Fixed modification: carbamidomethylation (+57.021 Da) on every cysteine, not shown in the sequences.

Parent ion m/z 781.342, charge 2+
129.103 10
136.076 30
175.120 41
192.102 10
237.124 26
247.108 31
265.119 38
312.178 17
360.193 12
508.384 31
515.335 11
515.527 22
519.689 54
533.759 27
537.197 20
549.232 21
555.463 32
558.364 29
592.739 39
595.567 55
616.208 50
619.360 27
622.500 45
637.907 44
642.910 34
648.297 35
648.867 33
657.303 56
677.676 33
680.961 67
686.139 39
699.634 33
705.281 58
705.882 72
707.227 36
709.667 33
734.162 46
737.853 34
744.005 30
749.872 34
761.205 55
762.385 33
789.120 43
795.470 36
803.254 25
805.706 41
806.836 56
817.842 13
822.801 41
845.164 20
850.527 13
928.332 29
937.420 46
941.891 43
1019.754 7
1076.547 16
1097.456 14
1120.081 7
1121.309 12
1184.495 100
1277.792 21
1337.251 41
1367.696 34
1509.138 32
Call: YTISCGTDNTHHR
Posterior probability: 99%
Runners-up: none found
Modifications: only the fixed ones | Calculated mass: 1560.6739 Da | Matched intensity: 17% | Species: Trypanosoma brucei | Measured neutral mass: 1560.669 Da | Residues whose order the peaks leave open: Y1-T2, G6-H11
Fragment matches: 136.08 immonium Y; 175.12 y1; 237.12 a2; 247.11 b2-H2O; 265.12 b2; 312.18 y2; 360.19 b3-H2O; 549.23 y9^2; 937.42 y8; 1097.46 y9; 1184.50 y10

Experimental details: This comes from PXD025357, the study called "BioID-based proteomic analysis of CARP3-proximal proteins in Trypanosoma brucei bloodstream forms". The sample derives from Trypanosoma brucei. Experimental condition: material: cells; time: bloodstream form. Peptides were produced with trypsin as the protease. Acquired on Q Exactive. Multiply charged fragments may be listed at their singly charged m/z, since the data were charge-deconvoluted.